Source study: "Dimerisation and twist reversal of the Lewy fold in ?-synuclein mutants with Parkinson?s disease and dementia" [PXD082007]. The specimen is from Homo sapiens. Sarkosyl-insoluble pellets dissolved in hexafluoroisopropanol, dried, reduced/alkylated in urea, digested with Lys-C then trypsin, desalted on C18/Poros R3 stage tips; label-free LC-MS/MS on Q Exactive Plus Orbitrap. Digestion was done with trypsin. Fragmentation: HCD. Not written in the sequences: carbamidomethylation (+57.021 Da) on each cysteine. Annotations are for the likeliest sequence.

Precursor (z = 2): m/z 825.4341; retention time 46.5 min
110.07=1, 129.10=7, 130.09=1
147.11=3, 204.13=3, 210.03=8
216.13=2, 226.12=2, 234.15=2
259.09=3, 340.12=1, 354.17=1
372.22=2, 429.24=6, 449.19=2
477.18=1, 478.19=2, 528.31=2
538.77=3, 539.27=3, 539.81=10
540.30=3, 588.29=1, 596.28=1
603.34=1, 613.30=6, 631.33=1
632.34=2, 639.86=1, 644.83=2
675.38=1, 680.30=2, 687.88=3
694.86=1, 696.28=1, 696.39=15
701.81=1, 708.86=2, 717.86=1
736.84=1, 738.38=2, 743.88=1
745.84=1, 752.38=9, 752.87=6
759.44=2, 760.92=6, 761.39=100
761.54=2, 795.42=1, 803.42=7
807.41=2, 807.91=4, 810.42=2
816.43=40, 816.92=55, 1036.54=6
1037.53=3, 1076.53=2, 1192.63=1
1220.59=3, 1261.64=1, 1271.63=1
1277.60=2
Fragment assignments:
- 147.11: y1
- 234.15: y2
- 603.34: y5
- 759.44: y6
- 539.81: y8++
- 696.39: y11++
- 760.92: y12++
- 259.09: b2
- 588.29: b9++
- 644.83: b10++
- 708.86: b11++
- 752.38: b12++
- 129.10: y1-H2O
- 130.09: y1-NH3
- 216.13: y2-H2O
- 631.33: y10-NH3++
- 687.88: y11-NH3++
- 354.17: b3-H2O
- 1271.63: b10-NH3
- 816.43: prec-H2O++
- 816.92: prec-NH3++
Leading candidate: EEIAEYRRQLQSK
Reliability: secure, 99%
Mods: none; Molecular formula: C70H116N22O24; Share of listed intensity explained: 46%; Protein's organism: Homo sapiens; Neutral mass: 1648.854 Da